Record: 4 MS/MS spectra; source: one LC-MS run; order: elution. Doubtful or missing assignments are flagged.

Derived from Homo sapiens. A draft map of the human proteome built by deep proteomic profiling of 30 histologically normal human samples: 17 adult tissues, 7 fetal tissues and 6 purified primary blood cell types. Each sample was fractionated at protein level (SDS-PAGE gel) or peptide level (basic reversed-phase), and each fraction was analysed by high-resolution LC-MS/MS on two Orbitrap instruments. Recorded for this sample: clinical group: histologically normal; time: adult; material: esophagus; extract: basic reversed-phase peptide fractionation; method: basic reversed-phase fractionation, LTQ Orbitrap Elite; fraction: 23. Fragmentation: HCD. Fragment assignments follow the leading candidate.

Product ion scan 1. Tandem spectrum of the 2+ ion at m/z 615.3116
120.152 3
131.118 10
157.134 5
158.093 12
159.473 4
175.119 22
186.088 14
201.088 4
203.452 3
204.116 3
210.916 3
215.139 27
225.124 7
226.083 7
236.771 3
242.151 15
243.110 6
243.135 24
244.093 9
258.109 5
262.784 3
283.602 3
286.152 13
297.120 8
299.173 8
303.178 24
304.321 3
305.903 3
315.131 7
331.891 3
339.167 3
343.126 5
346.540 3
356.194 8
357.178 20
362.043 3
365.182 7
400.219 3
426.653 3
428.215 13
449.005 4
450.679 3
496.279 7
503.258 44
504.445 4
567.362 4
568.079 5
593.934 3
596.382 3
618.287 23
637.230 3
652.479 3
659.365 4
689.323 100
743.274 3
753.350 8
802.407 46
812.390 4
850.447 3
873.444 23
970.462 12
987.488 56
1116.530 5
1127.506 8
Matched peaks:
| m/z | ion |
|---|---|
| 158.093 | y1-NH3 |
| 175.119 | y1 |
| 186.088 | NA internal |
| 201.088 | AE internal |
| 215.139 | a2 |
| 225.124 | b2-H2O |
| 243.135 | b2 |
| 244.093 | Q[Deamidated]N internal |
| 258.109 | EQ internal |
| 286.152 | y2-NH3 |
| 299.173 | NAI internal |
| 303.178 | y2 |
| 315.131 | Q[Deamidated]NA internal |
| 339.167 | b3-H2O |
| 357.178 | b3 |
| 400.219 | a4 |
| 428.215 | b4 |
| 503.258 | y4 |
| 618.287 | y5 |
| 689.323 | y6 |
| 802.407 | y7 |
| 873.444 | y8 |
| 970.462 | y9-NH3 |
| 987.488 | y9 |
| 1116.530 | y10 |
Best candidate: LQ[Deamidated]NAIADAEQR
Certainty: 98%
Could also be: nothing close

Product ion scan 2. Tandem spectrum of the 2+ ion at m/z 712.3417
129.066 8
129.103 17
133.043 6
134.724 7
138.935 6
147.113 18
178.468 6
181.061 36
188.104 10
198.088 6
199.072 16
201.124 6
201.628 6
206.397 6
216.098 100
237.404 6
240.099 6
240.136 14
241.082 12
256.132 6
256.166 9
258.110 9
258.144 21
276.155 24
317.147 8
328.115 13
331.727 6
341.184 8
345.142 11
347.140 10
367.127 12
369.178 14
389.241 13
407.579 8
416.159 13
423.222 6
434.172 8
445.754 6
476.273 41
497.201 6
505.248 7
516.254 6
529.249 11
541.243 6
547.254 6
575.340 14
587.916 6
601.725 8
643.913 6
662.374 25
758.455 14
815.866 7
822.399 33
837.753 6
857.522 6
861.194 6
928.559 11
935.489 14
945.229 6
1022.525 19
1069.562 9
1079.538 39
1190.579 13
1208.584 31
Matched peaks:
| m/z | ion |
|---|---|
| 129.103 | y1-H2O |
| 133.043 | imm C(cam) |
| 147.113 | y1 |
| 188.104 | a2 |
| 198.088 | b2-H2O |
| 199.072 | b2-NH3 |
| 201.124 | SL internal |
| 216.098 | b2 |
| 240.099 | QE-H2O internal |
| 258.110 | QE internal |
| 258.144 | y2-H2O |
| 276.155 | y2 |
| 317.147 | a3 |
| 328.115 | b3-NH3 |
| 345.142 | b3 |
| 347.140 | C[Carbamidomethyl]SV internal |
| 389.241 | y3 |
| 434.172 | C[Carbamidomethyl]SVS internal |
| 476.273 | y4 |
| 575.340 | y5 |
| 662.374 | y6 |
| 822.399 | y7 |
| 935.489 | y8 |
| 1022.525 | y9 |
| 1079.538 | y10 |
| 1190.579 | y11-H2O |
| 1208.584 | y11 |
Best candidate: SQEGSLC[Carbamidomethyl]SVSIEK
Certainty: 99%
Could also be: nothing close

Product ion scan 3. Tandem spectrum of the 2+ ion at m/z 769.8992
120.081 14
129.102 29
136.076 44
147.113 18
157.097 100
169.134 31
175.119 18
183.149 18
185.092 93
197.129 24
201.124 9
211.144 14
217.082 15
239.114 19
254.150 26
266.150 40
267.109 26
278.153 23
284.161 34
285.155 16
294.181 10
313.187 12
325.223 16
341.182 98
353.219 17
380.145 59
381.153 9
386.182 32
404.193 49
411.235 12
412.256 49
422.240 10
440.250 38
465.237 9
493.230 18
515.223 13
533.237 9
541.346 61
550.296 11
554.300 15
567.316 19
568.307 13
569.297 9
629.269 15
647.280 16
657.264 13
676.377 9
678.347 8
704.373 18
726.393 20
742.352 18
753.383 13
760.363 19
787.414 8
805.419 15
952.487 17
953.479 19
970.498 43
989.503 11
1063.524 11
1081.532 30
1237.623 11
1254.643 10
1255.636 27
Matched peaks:
| m/z | ion |
|---|---|
| 120.081 | imm F |
| 157.097 | a2 |
| 169.134 | PV-CO internal |
| 183.149 | PI-CO internal |
| 185.092 | b2 |
| 197.129 | PV internal |
| 211.144 | PI internal |
| 239.114 | HT internal |
| 254.150 | PVG internal |
| 266.150 | b3-H2O |
| 267.109 | EH internal |
| 284.161 | b3 |
| 285.155 | GVQ internal |
| 313.187 | a4 |
| 341.182 | b4 |
| 353.219 | PVGV internal |
| 381.153 | NEH internal |
| 386.182 | y3-H2O |
| 404.193 | y3 |
| 412.256 | a5 |
| 422.240 | b5-H2O |
| 440.250 | b5 |
| 515.223 | y4-H2O |
| 533.237 | y4 |
| 550.296 | b6-H2O |
| 567.316 | PILNE internal |
| 568.307 | b6 |
| 629.269 | y5-H2O |
| 647.280 | y5 |
| 678.347 | b13-NH3++ |
| 704.373 | PILNEH internal |
| 742.352 | y6-H2O |
| 760.363 | y6 |
| 952.487 | y8-H2O |
| 953.479 | y8-NH3 |
| 970.498 | y8 |
| 1081.532 | y9-NH3 |
| 1237.623 | y11-NH3 |
| 1254.643 | y11 |
| 1255.636 | y11 M+1 |
Best candidate: SPVGVQPILNEHTF at M+1
Certainty: 60%
Could also be: SPVGVQ[Deamidated]PILNEHTF, probability 25%
The 1 Da shift has two readings: isotope or deamidation.

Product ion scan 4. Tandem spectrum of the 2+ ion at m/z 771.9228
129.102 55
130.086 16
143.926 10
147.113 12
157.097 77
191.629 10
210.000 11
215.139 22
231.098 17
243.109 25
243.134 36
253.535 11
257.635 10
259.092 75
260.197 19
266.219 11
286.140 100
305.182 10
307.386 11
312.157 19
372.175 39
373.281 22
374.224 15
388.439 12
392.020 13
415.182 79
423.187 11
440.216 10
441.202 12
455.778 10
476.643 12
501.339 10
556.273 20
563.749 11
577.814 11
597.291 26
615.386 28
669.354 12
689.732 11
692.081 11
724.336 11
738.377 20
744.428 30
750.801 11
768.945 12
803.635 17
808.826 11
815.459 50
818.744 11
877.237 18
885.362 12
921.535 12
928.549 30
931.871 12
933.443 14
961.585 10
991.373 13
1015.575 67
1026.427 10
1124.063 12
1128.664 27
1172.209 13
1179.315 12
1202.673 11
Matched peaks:
| m/z | ion |
|---|---|
| 129.102 | a1 |
| 130.086 | y1-NH3 |
| 147.113 | y1 |
| 157.097 | b1 |
| 215.139 | EL-CO internal |
| 231.098 | EE-CO internal |
| 243.109 | NQ internal |
| 243.134 | EL internal |
| 259.092 | EE internal |
| 260.197 | y2 |
| 286.140 | b2 |
| 372.175 | EEL internal |
| 373.281 | y3 |
| 415.182 | b3 |
| 501.339 | y4 |
| 597.291 | b5-H2O |
| 615.386 | y5 |
| 744.428 | y6 |
| 815.459 | y7 |
| 928.549 | y8 |
| 1015.575 | y9 |
| 1128.664 | y10 |
Best candidate: [Carbamyl]-LEELSLAENQLLK
Certainty: 99%
Could also be: nothing close